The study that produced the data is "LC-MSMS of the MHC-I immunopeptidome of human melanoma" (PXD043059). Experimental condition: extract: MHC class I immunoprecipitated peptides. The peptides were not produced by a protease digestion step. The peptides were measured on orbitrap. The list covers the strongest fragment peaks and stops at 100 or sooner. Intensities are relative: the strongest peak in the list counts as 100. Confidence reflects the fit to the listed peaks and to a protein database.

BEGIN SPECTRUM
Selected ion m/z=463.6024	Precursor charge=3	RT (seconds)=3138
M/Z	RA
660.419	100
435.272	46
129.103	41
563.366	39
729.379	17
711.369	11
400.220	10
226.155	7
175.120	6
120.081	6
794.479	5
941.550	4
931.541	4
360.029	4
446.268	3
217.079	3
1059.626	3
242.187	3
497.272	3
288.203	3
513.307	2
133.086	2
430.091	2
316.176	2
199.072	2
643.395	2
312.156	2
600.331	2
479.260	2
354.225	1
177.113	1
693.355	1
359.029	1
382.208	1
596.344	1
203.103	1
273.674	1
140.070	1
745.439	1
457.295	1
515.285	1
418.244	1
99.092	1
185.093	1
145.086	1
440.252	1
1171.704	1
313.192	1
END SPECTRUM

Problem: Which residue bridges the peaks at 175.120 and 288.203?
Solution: The distance between the peaks is 113.083, which fits the residue mass of leucine or isoleucine (L/I), 113.084.

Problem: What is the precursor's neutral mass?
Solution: That works out to 1387.785 Da: (m/z − 1.00728) × 3.

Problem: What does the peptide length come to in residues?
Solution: Number of residues: 12.

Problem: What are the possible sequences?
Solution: ESLKGVDPKFLR, very high

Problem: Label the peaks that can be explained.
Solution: 660.42: y5; 435.27: y3; 563.37: y4; 729.38: b7; 711.37: b7-H2O; 400.22: KGVD internal; 226.16: PK internal; 175.12: y1; 120.08: immonium F; 931.54: y8; 217.08: b2; 1059.63: y9; 242.19: LK internal; 497.27: b5-H2O; 288.20: y2; 199.07: b2-H2O; 643.40: y5-NH3; 312.16: b3-H2O; 596.34: b6-H2O; 273.67: y4-NH3^2+; 515.29: b5; 418.24: y3-NH3; 440.25: b4-H2O

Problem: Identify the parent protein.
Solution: Large ribosomal subunit protein eL29 (RPL29, P47914), residues 30 to 41.